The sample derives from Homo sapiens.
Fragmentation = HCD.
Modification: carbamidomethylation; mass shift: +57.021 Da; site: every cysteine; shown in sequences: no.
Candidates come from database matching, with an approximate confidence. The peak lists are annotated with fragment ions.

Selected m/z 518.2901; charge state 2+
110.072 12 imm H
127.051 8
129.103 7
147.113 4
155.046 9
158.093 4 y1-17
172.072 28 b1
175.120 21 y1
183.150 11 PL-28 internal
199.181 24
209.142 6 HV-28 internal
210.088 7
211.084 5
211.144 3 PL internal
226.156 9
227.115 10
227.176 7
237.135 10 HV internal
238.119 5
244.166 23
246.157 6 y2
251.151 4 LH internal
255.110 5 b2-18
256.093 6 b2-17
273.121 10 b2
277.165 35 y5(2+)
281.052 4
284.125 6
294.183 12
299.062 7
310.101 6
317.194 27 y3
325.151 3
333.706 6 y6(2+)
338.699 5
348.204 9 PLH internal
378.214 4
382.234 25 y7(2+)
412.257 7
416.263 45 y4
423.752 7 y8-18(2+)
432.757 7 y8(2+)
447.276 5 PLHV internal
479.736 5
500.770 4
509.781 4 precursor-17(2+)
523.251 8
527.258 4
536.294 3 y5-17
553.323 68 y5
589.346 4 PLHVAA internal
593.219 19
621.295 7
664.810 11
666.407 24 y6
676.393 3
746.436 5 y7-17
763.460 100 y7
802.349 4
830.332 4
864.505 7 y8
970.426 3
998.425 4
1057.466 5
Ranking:
1. [+43.0058]-QTPLHVAAR | secure, 99%
Elemental formula: C44H74N16O13; Theoretical neutral mass: 1034.5621 Da; Intensity explained: 67%; Observed mass: 1034.566 Da